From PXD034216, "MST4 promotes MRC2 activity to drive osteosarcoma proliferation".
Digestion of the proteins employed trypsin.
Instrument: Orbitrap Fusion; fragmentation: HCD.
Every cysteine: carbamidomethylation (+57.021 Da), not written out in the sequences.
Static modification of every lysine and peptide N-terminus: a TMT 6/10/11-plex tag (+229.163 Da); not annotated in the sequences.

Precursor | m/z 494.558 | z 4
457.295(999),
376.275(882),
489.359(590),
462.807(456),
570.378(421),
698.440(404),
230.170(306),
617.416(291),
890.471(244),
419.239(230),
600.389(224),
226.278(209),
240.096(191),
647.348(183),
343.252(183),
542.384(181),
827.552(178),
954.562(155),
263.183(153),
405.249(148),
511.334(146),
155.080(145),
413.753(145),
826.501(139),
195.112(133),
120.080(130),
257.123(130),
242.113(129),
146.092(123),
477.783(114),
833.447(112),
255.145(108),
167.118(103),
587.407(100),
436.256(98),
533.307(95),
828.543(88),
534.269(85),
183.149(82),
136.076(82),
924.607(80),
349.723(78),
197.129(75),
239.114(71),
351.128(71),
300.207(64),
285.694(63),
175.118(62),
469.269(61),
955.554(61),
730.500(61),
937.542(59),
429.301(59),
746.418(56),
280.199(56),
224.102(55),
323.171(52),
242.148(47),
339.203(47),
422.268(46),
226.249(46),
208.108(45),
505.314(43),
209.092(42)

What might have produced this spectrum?
INLQQQPPPLQIK
Confidence in the match: 0.99
Runners-up: none found

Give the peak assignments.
{"457.295": "b2+", "376.275": "y1+", "489.359": "y2+", "462.807": "y6++", "570.378": "b3+", "698.440": "b4+", "230.170": "whole tag", "617.416": "y3+", "600.389": "y3-NH3+", "343.252": "b1+", "542.384": "a3+", "827.552": "y5+", "954.562": "b6+", "405.249": "internal PPPL", "511.334": "y7++", "826.501": "b5+", "195.112": "internal PP", "257.123": "internal QQ", "167.118": "internal PP-CO", "436.256": "internal PPLQ", "533.307": "internal PPPLQ", "924.607": "y6+", "730.500": "y4+", "429.301": "a2+", "323.171": "internal QPP", "242.148": "internal LQ", "339.203": "internal PLQ"}

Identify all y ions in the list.
y1, y2, y3, y4, y5, y6 and y7.

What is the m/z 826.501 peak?
m/z 826.501 is assigned as b5+, that is, the first 5 residues (INLQQ), charge 1+.